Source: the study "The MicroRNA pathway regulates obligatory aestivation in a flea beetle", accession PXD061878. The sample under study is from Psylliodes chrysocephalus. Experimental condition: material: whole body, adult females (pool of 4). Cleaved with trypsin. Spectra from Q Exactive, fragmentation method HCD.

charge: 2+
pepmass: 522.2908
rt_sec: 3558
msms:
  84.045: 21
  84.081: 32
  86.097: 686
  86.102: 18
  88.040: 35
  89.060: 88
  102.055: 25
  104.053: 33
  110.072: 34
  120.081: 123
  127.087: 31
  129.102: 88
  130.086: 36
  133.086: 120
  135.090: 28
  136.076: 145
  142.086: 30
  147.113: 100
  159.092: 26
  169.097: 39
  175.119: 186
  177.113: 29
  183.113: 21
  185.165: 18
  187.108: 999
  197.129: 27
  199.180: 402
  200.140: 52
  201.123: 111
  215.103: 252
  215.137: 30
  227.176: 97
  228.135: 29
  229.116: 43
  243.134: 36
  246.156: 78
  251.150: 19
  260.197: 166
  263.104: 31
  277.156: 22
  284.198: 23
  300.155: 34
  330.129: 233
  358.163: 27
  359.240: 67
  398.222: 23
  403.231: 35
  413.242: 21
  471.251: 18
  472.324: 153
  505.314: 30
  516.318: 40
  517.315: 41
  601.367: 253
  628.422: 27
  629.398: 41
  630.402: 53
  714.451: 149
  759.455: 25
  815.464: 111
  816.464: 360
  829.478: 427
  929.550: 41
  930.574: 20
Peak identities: 84.05 imm. E-H2O | 86.10 imm. L/I | 88.04 a1 | 102.06 imm. E | 175.12 y1 | 187.11 a2 | 199.18 internal-LL-CO | 201.12 internal-DL-CO | 215.10 b2 | 215.14 internal-LE-CO | 227.18 internal-LL | 229.12 internal-DL | 243.13 internal-LE | 246.16 y2 | 330.13 b3 | 358.16 internal-DLE | 359.24 y3 | 472.32 y4 | 601.37 y5 | 714.45 y6 | 829.48 y7
Best hit: DVDLELLAR 99%
Modifications: none
Mass error: +1.1 ppm
Intensity explained: 65%
Bonds covered: 7 of 8
Protein match: AAA+ ATPase domain-containing protein (PSYICH_LOCUS14117, A0A9P0DCW7)
Species: Psylliodes chrysocephalus